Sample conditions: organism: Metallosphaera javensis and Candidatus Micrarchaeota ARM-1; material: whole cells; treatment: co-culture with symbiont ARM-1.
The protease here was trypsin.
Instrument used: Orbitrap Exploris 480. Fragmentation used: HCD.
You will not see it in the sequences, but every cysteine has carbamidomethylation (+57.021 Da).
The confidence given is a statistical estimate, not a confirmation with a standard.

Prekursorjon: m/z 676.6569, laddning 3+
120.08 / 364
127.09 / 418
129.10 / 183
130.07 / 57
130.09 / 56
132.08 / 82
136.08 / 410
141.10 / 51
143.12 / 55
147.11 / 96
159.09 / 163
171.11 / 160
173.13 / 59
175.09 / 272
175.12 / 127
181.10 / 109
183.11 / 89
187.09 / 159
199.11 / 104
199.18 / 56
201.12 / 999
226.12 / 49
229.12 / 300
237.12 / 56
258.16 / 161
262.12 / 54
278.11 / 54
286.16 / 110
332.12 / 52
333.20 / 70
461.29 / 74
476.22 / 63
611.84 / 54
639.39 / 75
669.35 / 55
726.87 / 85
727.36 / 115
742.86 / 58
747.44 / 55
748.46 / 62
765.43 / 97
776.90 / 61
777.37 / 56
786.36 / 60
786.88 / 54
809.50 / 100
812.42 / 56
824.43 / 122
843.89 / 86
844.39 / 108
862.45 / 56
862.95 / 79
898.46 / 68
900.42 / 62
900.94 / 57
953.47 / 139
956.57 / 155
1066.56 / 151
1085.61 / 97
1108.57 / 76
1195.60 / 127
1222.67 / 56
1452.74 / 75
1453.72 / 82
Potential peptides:
1. DLIDSSW(+15.99)ELEFTDKWK - more likely than not, 75%
Observed mass: 2026.949 Da
Assignments:
147.11  y(1)+
333.20  y(2)+
461.29  y(3)+
824.43  y(6)+
953.47  y(7)+
1066.56  y(8)+
1195.60  y(9)+
742.86  y(11)++
786.36  y(12)++
843.89  y(13)++
900.42  y(14)++
229.12  b(2)+
129.10  y(1)-H2O+
130.09  y(1)-NH3+
777.37  y(12)-H2O++
201.12  a(2)+
120.08  Imm-F
159.09  Imm-W
844.39  y(13)++ isotope